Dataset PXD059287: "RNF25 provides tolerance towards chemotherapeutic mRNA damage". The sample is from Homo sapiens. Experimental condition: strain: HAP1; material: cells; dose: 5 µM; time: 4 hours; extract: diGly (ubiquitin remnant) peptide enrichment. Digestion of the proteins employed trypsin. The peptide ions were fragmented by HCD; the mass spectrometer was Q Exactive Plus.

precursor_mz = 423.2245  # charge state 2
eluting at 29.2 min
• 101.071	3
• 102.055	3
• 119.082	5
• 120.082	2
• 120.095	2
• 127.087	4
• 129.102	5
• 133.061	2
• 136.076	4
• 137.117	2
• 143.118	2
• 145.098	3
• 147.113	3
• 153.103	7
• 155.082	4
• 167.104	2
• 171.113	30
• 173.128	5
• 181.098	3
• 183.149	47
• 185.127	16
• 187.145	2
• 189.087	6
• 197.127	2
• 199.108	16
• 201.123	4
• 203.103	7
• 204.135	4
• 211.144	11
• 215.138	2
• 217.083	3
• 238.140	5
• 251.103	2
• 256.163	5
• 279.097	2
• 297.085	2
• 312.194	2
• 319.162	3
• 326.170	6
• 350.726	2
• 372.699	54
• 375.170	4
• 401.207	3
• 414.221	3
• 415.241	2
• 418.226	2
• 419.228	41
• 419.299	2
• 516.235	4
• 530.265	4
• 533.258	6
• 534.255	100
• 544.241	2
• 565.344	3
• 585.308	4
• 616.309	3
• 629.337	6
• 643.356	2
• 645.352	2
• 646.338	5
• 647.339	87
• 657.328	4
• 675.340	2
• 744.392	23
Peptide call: TPIDYAR[Label:13C(6)15N(4)], fairly confident, 85%; alternatively TPLDYAR[Label:13C(6)15N(4)], doubtful, 10%
Monoisotopic mass: 844.4318 Da; Bond coverage: 6 of 6; Measured neutral mass: 844.434 Da; Residues the ladder does not order: none
What each peak is (best match): 136.076 [imm(Y)] | 171.113 [a2+] | 181.098 [b2-H2O+] | 183.149 [int(PI-CO)] | 185.127 [y1+] | 199.108 [b2+] | 211.144 [int(PI)] | 251.103 [int(DY-CO)] | 256.163 [y2+] | 279.097 [int(DY)] | 312.194 [b3+] | 326.170 [int(PID)] | 372.699 [y6++] | 414.221 [parent-H2O++] | 419.228 [y3+] | 534.255 [y4+] | 647.339 [y5+] | 744.392 [y6+]